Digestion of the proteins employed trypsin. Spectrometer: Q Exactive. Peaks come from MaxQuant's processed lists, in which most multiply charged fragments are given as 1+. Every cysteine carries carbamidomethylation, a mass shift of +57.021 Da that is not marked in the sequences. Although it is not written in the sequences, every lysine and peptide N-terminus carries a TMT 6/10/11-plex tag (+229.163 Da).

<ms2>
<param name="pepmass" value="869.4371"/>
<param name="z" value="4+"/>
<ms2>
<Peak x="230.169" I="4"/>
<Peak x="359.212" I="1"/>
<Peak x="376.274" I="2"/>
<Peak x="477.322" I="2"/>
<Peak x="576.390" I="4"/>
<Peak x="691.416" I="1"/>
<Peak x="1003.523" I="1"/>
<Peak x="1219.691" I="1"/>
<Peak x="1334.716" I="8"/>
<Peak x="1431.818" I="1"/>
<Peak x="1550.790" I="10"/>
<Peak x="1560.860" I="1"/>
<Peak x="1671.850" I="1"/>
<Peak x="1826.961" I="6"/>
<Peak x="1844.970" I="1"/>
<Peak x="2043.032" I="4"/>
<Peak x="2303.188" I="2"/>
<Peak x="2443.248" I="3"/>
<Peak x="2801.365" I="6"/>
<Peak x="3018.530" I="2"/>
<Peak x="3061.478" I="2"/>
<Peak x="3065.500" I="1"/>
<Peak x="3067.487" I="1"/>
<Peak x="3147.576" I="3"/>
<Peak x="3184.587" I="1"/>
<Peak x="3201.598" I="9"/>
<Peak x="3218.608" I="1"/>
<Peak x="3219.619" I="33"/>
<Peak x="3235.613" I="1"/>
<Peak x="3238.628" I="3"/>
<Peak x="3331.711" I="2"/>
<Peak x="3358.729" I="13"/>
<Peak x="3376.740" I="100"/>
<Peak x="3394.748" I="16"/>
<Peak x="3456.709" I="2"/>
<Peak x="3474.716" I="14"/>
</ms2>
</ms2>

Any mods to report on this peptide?
Yes. Present: phosphorylation on S16.

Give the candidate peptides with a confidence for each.
ETSVSKEDTDHEEKAS(+79.97)NEDVTK [very high]

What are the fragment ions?
y1 (376.274) | y2 (477.322) | y3 (576.390) | y4 (691.416) | b1 (359.212) | b7 (1219.691) | b8 (1334.716) | b10 (1550.790) | b14 (2303.188) | y7-H3PO4 (1003.523) | y9-H3PO4 (1431.818) | y10-H3PO4 (1560.860) | y12-H3PO4 (1826.961) | y14-H3PO4 (2043.032) | y21-H3PO4 (3018.530) | b16-H3PO4 (2443.248) | b19-H3PO4 (2801.365) | precursor (3474.716) | cleaved tag (230.169)

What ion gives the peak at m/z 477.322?
m/z 477.322 represents y2, namely the last 2 residues (TK), charge 1+.

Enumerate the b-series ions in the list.
b1, b7, b8, b10 and b14.

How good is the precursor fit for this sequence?
Using the theoretical m/z of 869.4378, one obtains an error of -0.8 ppm.